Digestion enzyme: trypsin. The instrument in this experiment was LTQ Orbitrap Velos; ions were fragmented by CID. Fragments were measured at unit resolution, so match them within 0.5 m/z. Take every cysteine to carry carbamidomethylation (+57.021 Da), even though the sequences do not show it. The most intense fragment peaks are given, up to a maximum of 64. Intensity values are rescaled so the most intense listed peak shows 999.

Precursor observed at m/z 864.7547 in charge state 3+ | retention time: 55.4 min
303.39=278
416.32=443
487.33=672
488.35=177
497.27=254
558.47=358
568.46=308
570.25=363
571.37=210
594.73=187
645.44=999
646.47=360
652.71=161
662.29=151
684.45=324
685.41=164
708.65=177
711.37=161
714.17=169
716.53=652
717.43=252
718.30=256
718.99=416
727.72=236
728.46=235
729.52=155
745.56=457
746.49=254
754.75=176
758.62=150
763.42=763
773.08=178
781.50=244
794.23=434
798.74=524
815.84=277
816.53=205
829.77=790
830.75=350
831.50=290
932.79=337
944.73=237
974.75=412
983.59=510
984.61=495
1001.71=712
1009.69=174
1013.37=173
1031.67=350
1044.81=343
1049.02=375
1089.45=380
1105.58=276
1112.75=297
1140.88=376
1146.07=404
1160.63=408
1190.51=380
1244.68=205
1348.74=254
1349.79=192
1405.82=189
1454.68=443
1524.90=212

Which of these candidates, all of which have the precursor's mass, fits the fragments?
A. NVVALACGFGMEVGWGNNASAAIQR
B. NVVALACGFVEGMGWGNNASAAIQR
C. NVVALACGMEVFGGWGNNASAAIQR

Answer: B
Matched b and y ion counts: 20 for A, 23 for B and 20 for C.

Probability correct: 99%
What each peak is:
y6	645.44
y10	1001.71
y4	487.33
y7	716.53
y3	416.32
b19++	974.75
b11	1160.63
y23++	1190.51
b22++	1089.45
y22++	1140.88
y6 13C	646.47
y5	558.47
b10	1031.67
b21-H2O++	1044.81
b6	568.46
y2	303.39
b13	1348.74
b5	497.27
y7 13C	717.43
y15++	781.50
b7	728.46
y12	1244.68
b13 13C	1349.79
b14	1405.82
y4 13C	488.35
y19++	1013.37
b7-NH3	711.37